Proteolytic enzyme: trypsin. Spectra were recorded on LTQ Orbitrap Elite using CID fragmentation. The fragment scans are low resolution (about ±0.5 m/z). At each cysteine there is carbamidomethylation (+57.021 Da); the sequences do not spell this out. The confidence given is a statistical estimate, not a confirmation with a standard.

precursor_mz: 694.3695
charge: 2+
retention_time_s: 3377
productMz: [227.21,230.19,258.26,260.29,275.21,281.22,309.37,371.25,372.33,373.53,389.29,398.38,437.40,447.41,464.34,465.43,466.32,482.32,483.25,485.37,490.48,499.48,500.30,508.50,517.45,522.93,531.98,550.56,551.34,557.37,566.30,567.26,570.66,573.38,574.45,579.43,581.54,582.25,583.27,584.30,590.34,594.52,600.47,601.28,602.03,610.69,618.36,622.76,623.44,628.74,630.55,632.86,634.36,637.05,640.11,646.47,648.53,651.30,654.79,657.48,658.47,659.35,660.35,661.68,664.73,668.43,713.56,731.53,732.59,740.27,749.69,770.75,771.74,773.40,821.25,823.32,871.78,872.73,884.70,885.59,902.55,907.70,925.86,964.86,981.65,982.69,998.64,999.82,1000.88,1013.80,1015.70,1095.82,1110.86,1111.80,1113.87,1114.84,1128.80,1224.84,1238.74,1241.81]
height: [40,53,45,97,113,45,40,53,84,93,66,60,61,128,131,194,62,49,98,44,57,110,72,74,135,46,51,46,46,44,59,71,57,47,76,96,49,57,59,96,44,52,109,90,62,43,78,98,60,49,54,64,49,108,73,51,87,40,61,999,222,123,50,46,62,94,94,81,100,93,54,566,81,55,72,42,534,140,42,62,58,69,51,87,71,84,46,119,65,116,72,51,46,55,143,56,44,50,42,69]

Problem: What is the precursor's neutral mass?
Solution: 1386.724 Da, obtained as 2 × (m/z − 1.00728).

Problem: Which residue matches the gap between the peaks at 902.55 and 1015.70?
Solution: The residue matching the gap of 113.15 is leucine or isoleucine (L/I), residue mass 113.08.

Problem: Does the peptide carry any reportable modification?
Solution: No, nothing to report.

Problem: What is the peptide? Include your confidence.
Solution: CNNQTIGNILLK
Confidence in the match: secure

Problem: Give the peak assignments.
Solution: 657.48 y6; 770.75 y7; 871.78 y8; 658.47 y6 13C; 1113.87 y10; 872.73 y8 13C; 517.45 b4; 999.82 y9; 275.21 b2; 499.48 b4-18; 600.47 y5 or b5-18; 260.29 y2; 713.56 b6-18; 373.53 y3; 982.69 y9-17; 372.33 b3-17; 731.53 b6; 771.74 y7 13C; 618.36 b5; 1015.70 b9; 1241.81 b11; 389.29 b3; 1000.88 y9 13C; 885.59 b8-17; 902.55 b8; 1114.84 y10 13C; 1111.80 b10-17; 371.25 b3-18; 1095.82 y10-18; 1224.84 b11-17; 998.64 b9-17; 1110.86 b10-18; 258.26 b2-17; 1128.80 b10; 590.34 a5